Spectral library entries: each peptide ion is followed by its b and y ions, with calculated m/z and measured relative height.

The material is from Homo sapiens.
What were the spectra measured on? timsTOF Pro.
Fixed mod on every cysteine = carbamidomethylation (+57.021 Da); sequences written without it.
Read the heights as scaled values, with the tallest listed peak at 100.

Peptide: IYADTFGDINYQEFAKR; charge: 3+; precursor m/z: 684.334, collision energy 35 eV
348.192 50 b3
650.362 32 y5
670.833 74 y11++
744.367 52 y12++
778.421 60 y6
794.891 86 y13++
887.923 100 y15++
941.484 50 y7
969.455 64 y16++
1055.527 58 y8
1168.611 42 y9
1340.659 43 y11

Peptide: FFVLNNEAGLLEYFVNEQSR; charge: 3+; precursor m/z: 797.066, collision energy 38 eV
390.210 56 y3
633.295 100 y5
732.363 83 y6
864.425 39 b7
879.432 33 y7
992.484 63 b9
1042.495 43 y8
1171.538 56 y9
1218.652 38 b11
1454.727 38 y12
1525.765 52 y13

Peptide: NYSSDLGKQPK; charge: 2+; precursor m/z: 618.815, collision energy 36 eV
244.166 17 y2
278.114 50 b2
365.146 88 b3
557.341 41 y5
670.425 49 y6
680.289 74 b6
785.452 50 y7
872.484 100 y8
959.516 62 y9
993.464 58 b9
1122.579 57 y10

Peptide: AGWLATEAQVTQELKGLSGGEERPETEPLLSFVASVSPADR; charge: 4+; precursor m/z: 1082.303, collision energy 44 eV
315.145 64 b3
458.236 68 y4
499.266 62 b5
545.268 88 y5
644.336 31 y6
731.368 34 y7
800.394 29 b8
802.405 100 y8
842.439 34 b16++
901.474 48 y9
928.452 19 b9
1027.521 59 b10
1048.542 39 y10
1135.574 38 y11
1683.870 6 b16